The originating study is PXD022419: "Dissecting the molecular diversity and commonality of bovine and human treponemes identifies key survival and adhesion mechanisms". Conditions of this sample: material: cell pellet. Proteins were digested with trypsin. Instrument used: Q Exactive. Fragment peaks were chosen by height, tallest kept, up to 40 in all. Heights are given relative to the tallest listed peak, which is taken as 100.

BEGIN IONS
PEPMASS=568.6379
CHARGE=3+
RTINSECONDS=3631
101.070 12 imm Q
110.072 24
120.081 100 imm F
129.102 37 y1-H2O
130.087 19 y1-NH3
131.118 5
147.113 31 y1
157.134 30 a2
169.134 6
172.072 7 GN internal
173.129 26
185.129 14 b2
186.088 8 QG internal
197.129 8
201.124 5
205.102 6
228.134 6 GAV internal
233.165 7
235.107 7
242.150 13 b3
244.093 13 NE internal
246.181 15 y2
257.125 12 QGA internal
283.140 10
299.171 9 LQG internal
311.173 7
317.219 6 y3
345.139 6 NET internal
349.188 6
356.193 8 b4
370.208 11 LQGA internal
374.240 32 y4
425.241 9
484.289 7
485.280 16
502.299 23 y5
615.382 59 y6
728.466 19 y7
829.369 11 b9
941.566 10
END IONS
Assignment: ALGNETGADFLLQGAVK
Match confidence: firm
Runners-up: none in contention
PTMs: none
Chemical formula: C75H122N20O25
Explained intensity: 76%
Cleavages seen: 11 of 16
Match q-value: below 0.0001
Stretches of unproven order: A1-L2, E5-D9